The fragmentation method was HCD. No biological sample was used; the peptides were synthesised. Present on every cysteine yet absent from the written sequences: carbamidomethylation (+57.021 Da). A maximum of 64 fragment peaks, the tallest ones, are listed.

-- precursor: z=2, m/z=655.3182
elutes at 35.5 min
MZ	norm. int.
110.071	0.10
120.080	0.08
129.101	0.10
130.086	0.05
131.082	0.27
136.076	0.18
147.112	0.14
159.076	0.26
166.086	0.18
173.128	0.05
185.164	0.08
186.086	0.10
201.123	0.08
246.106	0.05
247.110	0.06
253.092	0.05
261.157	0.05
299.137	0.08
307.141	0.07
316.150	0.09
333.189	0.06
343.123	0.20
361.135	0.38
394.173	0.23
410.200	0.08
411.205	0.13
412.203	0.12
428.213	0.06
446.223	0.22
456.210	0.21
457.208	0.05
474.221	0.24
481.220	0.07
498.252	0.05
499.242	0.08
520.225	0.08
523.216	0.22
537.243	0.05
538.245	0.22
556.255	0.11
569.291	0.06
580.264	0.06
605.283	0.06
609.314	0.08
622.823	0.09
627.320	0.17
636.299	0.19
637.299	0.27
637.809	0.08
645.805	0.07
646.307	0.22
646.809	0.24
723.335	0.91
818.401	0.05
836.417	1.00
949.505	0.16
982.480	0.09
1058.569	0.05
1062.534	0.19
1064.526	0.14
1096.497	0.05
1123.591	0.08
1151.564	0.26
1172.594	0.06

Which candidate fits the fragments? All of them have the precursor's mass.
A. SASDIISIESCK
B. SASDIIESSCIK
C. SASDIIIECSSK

The answer is A.

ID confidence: confident, 99%
Labelled peaks:
mz,ion
129.101,y1-H2O
130.086,y1-NH3
131.082,a2
147.112,y1
159.076,b2
173.128,int IS-CO
201.123,int IS
246.106,b3
307.141,y2
316.150,int SDI
343.123,b4-H2O
361.135,b4
394.173,y3
410.200,y7-NH3++
446.223,a5
456.210,b5-H2O
474.221,b5
523.216,y4
569.291,b6-H2O
636.299,y5
646.307,precursor-H2O++
646.809,precursor-NH3++
723.335,y6
818.401,y7-H2O
836.417,y7
949.505,y8
1064.526,y9
1151.564,y10